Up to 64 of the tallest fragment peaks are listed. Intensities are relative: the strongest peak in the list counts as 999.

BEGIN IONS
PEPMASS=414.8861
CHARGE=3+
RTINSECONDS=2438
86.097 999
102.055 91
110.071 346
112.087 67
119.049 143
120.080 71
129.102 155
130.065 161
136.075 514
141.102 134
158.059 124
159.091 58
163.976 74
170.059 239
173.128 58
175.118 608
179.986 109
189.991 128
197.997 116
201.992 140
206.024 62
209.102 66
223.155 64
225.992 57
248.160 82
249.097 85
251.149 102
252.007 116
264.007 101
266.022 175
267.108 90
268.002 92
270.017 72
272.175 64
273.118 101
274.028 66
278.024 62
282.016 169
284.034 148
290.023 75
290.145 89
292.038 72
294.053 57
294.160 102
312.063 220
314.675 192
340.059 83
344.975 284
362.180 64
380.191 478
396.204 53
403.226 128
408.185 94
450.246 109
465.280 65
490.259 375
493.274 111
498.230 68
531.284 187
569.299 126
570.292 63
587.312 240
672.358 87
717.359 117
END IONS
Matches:
#1 LEHLYPSLDR	0.99
Modified residues: none; Chemical formula: C56H87N15O17; Precursor error: -3.2 ppm; Share of listed intensity explained: 50%; From protein: NAD kinase (ppnK, A0A0K2GC27); Protein's organism: Nitrospira moscoviensis
Matched peaks: {"y1": 175.118, "y2": 290.145, "y3": 403.226, "y4": 490.259, "y5": 587.312, "y5++": 294.160, "b3": 380.191, "b4": 493.274, "y2-NH3": 273.118, "y5-H2O": 569.299, "b3-H2O": 362.180, "a4": 465.280, "internal HL-CO": 223.155, "internal EH-H2O": 249.097, "internal HL": 251.149, "internal EH": 267.108, "immonium L/I": 86.097, "immonium E": 102.055, "immonium H": 110.071, "immonium R-NH3": 112.087, "immonium Y": 136.075}

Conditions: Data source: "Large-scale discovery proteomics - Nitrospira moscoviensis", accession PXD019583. The biological source of the sample is Nitrospira moscoviensis. The enzyme used for digestion was trypsin. Acquired on Q Exactive.